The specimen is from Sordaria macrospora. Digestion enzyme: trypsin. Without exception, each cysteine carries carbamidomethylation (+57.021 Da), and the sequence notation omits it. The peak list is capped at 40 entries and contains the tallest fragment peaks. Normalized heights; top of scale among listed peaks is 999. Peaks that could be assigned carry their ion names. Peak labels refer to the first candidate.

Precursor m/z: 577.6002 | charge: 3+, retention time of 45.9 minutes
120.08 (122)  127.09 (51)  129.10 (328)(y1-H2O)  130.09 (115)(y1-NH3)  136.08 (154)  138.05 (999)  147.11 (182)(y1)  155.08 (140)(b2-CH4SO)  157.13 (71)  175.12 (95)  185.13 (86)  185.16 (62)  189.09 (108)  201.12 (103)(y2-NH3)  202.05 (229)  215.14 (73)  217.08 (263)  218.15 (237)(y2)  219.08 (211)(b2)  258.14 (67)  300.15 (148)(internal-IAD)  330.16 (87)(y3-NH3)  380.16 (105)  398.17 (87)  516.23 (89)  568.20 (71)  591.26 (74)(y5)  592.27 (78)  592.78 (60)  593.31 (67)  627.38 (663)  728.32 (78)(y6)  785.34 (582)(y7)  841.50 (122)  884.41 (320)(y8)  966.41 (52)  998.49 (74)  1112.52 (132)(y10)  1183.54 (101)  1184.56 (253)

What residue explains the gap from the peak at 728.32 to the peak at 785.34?
The spacing of 57.02 matches glycine (G), whose residue mass is 57.02.

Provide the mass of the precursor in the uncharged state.
Mass (neutral) 1729.779 Da, computed as (m/z − 1.00728) × 3.

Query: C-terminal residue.
Lysine (K).

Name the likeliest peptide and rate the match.
AM[Oxidation]SEIADIVGHEDEAK (0.99)

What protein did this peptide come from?
Glutaminase A (SMACR_02525, A0A8S8ZQD4), residues 590 to 605.